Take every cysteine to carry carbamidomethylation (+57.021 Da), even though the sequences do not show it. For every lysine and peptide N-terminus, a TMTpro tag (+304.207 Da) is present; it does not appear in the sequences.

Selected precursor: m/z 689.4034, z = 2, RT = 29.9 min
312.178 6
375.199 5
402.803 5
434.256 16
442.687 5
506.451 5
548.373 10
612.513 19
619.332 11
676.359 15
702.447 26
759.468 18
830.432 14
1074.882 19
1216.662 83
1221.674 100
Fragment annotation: y4+ (702.447), y5+ (759.468), b1+ (434.256), b4+ (676.359), b6+ (830.432), b3+ (619.332), y2+ (548.373)
Possible identities:
* EGQGPGPK	almost certain
Modified residues: only the fixed ones
Elemental formula: C48[13C]14H102N12[15N]4O18
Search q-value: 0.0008
Species: Homo sapiens
Order taken from the database: G2-Q3, P5-G6, P7-K8

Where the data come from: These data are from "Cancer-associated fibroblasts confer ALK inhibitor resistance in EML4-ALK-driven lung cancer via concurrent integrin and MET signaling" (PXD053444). Origin (species): Homo sapiens. Sample details: run type: fraction series; extract: whole proteome (no phospho-enrichment); tmt channels: vehicle (DMSO) or ALK inhibitor (AL1), monoculture or coculture with fibroblasts, 4 replicates each; fraction: 11. Proteins were subjected to digestion with trypsin. The instrument was Q Exactive.